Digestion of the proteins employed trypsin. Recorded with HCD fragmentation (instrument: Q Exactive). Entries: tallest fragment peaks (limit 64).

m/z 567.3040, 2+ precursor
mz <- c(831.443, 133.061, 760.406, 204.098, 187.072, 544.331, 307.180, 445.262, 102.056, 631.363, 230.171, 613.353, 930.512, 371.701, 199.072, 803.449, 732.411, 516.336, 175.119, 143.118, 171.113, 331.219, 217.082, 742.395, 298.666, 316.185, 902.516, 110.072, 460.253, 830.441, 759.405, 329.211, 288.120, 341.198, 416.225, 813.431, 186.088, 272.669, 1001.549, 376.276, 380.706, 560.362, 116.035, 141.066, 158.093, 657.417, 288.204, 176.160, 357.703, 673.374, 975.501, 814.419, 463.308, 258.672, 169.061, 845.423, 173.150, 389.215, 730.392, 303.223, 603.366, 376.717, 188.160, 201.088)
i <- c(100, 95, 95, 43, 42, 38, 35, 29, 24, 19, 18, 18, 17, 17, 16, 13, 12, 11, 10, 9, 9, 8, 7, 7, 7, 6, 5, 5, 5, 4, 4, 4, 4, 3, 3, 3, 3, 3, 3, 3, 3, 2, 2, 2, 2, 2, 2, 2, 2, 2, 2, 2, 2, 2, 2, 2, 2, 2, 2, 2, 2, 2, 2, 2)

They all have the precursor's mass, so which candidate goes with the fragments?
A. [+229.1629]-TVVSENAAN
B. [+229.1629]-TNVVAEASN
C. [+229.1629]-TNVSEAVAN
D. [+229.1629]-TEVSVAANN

Option C.

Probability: 0.99
Fragment assignments:
ion	m/z
y1	133.061
y2	204.098
b1	331.219
b2	445.262
b3	544.331
b4	631.363
b5	760.406
b6	831.443
b7	930.512
b8	1001.549
y1-NH3	116.035
y2-H2O	186.088
y2-NH3	187.072
b4-H2O	613.353
b5-H2O	742.395
b6-H2O	813.431
b6-NH3	814.419
a1	303.223
a3	516.336
a4	603.366
a5	732.411
a6	803.449
a7	902.516
internal AV-CO	143.118
internal AV	171.113
internal SE-H2O	199.072
internal EA	201.088
internal SE	217.082
internal SEA	288.120
imm. E	102.056
cleaved tag	230.171